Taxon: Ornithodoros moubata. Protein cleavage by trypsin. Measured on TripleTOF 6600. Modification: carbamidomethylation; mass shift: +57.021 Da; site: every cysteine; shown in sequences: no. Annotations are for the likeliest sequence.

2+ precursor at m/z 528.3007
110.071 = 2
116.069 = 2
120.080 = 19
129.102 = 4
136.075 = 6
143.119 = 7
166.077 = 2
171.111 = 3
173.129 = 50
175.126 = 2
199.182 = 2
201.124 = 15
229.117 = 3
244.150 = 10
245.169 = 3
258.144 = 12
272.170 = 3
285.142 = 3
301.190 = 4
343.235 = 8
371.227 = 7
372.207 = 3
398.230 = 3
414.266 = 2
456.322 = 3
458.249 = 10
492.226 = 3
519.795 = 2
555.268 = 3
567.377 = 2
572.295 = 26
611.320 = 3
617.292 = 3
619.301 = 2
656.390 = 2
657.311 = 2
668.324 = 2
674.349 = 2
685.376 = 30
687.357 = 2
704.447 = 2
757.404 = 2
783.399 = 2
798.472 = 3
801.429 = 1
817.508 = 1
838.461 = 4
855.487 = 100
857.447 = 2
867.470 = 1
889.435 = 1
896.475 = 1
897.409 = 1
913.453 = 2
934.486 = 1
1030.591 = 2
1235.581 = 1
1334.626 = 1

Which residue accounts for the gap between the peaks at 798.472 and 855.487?
The gap is 57.015, which matches glycine (G), residue mass 57.021.

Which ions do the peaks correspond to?
272.170 y2 | 458.249 y3 | 572.295 y4 | 685.376 y5 | 798.472 y6 | 855.487 y7 | 201.124 b2 | 258.144 b3 | 371.227 b4 | 555.268 y4-NH3 | 838.461 y7-NH3 | 173.129 a2 | 343.235 a4 | 519.795 p-NH3(2+) | 143.119 int. LG-CO | 171.111 int. LG

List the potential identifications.
  SLGLINWPR, secure

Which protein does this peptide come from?
Cytosol aminopeptidase domain-containing protein (A0A1Z5L5H8), residues 158 to 166.